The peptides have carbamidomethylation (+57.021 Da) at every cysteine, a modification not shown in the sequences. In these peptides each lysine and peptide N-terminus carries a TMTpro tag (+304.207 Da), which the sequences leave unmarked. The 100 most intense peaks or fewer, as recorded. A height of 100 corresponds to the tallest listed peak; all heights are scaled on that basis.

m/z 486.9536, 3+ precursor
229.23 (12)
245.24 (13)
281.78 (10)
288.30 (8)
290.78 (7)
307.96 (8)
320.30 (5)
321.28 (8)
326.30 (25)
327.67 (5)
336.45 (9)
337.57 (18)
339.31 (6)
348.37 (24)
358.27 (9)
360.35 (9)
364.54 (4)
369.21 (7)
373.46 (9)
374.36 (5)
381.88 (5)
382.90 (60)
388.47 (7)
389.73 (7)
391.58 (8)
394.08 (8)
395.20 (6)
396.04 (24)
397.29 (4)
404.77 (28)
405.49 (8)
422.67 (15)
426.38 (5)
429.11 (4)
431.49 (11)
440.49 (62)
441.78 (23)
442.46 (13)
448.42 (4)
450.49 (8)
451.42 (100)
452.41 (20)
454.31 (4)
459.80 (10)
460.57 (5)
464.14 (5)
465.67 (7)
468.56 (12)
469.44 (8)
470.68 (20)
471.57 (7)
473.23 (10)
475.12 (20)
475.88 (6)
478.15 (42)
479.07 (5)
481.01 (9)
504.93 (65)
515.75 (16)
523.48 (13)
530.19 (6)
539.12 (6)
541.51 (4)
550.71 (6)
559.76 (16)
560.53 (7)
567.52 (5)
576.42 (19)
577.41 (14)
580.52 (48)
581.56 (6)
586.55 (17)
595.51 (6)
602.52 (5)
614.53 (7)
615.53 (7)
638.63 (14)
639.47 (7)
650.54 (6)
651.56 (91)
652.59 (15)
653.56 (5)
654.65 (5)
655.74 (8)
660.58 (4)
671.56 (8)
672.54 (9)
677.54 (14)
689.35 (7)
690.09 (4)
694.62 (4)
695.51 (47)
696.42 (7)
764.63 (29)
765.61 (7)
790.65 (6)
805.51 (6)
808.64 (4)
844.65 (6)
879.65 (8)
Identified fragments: y(3)(2+) 348.37, b(4)(2+) 382.90, y(4)(2+) 404.77, b(5)-18(2+) 431.49, b(5)(2+) 440.49, y(1) 451.42, b(2) 523.48, y(2) 580.52, y(2) iso1 581.56, b(3) 651.56, b(3) iso1 652.59, y(3)-18 677.54, y(3) 695.51, y(3) iso1 696.42, b(4) 764.63, b(4) iso1 765.61, y(4) 808.64, b(5) 879.65
Proposed sequence: FAQIDEK
ID confidence: almost certain, 99%
Modified residues: only the fixed ones
Mass error: +1.0 ppm
Backbone bonds with an ion: 5 of 6
Protein: Inner centromere protein (INCENP, Q9NQS7)
Location: 603-609
Protein's organism: Homo sapiens
Neutral mass: 1457.839 Da
Residues the ladder does not order: F1-A2

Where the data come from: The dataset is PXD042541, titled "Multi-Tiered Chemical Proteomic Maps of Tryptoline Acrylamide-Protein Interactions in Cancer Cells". The sample was prepared from Homo sapiens. Recorded for this sample: strain: Ramos; material: cells. Proteolysis: trypsin. Fragmentation | CID. Expect fragment mass errors of up to 0.5 m/z.